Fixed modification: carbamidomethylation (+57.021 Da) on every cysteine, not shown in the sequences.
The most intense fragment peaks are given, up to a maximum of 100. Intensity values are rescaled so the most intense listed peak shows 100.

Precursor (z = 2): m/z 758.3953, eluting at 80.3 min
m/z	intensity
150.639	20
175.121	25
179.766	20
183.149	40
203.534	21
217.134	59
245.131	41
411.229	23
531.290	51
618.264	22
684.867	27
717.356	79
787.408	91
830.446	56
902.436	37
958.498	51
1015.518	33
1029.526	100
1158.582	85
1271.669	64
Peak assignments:
| m/z | ion |
|---|---|
| 175.121 | y1 |
| 531.290 | y5 |
| 717.356 | y7 |
| 830.446 | y8 |
| 958.498 | y9 |
| 1029.526 | y10 |
| 1158.582 | y11 |
| 1271.669 | y12 |
| 684.867 | y13++ |
| 245.131 | b2 |
| 217.134 | a2 |
| 411.229 | internal PIQ(+0.98)A |
Putative IDs:
  FPIQ(+0.98)AQIADGEVAR 99%
Mods: deamidation on Q4; Formula: C67H106N18O22; Calculated monoisotopic mass: 1514.7729 Da; Explained intensity: 70%; Cleavages seen: 9 of 13; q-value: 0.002

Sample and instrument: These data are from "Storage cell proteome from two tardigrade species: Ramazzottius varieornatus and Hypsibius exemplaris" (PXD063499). Organisms in this study: Ramazzottius varieornatus and Hypsibius exemplaris. Digestion: trypsin. Acquisition: HCD on Orbitrap Exploris 480.